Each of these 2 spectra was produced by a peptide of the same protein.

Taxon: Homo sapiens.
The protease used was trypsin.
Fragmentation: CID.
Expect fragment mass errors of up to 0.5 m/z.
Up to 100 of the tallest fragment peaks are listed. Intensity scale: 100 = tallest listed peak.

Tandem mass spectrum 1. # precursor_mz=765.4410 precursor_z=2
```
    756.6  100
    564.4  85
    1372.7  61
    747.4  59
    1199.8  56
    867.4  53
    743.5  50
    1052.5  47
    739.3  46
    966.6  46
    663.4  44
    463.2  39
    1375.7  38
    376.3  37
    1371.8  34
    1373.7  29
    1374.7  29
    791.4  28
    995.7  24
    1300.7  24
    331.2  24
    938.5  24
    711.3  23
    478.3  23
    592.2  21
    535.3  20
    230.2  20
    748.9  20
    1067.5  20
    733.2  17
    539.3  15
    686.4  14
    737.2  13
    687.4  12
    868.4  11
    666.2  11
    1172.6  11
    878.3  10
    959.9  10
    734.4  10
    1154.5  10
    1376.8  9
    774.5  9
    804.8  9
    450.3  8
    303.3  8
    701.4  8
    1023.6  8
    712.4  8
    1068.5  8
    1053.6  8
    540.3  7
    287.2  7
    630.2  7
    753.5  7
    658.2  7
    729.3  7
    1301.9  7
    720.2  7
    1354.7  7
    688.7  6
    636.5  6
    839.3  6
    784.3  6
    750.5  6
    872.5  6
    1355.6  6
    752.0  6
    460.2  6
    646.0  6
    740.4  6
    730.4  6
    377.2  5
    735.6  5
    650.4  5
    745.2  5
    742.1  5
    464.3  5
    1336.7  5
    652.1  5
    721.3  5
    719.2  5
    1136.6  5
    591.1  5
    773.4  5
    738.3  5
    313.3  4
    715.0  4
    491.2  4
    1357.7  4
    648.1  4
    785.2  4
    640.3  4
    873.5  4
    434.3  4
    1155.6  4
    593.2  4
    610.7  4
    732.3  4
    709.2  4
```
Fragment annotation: a1 = 303.3 | b1 = 331.2 | y1 = 376.3 | y1+i = 377.2 | a2 = 450.3 | b2-H2O = 460.2 | y2 = 463.2 | y2+i = 464.3 | b2 = 478.3 | b3 = 535.3 | y3 = 564.4 | b4 = 592.2 | b4+i = 593.2 | y4 = 663.4 | b5 = 739.3 | b5+i = 740.4 | precursor-H2O²⁺ = 756.6 | y5-H2O = 773.4 | y5-NH3 = 774.5 | y5 = 791.4 | b6 = 867.4 | b6+i = 868.4 | y6 = 938.5 | b7 = 966.6 | y7 = 995.7 | y8 = 1052.5 | y8+i = 1053.6 | b8 = 1067.5 | b8+i = 1068.5 | b9-H2O = 1136.6 | b9 = 1154.5 | b9+i = 1155.6 | y9 = 1199.8
Proposed peptides:
1. [+229.1629]-TFGGFQVTSK[+229.1629] - very high, 99%

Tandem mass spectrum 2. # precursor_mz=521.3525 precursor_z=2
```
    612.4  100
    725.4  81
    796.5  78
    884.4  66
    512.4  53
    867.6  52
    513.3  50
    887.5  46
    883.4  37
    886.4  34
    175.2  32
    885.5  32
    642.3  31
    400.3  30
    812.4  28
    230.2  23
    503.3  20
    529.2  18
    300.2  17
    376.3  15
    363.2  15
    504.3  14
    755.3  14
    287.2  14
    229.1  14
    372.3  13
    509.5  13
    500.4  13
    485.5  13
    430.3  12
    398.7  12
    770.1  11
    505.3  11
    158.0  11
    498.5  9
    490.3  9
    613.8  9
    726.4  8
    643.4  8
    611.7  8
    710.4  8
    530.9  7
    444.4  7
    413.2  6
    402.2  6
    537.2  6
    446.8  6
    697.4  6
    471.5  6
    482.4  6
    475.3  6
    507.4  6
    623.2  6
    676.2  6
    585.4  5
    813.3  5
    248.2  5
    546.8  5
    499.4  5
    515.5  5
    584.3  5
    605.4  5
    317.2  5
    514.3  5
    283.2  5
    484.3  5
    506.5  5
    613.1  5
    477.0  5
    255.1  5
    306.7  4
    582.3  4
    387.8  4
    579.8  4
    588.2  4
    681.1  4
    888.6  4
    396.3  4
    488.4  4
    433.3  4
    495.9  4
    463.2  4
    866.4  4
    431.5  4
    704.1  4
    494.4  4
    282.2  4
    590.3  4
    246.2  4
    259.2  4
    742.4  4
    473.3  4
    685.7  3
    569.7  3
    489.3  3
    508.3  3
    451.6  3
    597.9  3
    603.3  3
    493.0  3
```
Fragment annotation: y1-NH3 = 158.0 | y1 = 175.2 | y2-NH3 = 229.1 | y2 = 246.2 | a1 = 259.2 | b1 = 287.2 | y3-NH3 = 300.2 | y3 = 317.2 | a2 = 372.3 | b2 = 400.3 | y4 = 430.3 | a3 = 485.5 | precursor-H2O²⁺ = 512.4 | y5 = 529.2 | b4 = 612.4 | y6 = 642.3 | y6+i = 643.4 | b5 = 725.4 | b5+i = 726.4 | y7 = 755.3 | b6 = 796.5 | b7 = 867.6
Proposed peptides:
1. [+229.1629]-GLIVIAAR - very high, 99%

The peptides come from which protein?
Biotin--protein ligase (HLCS, P50747).

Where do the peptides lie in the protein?
TFGGFQVTSK (251-260), GLIVIAAR (494-501).

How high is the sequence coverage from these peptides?
Together they cover 18 out of 726 residues (2%).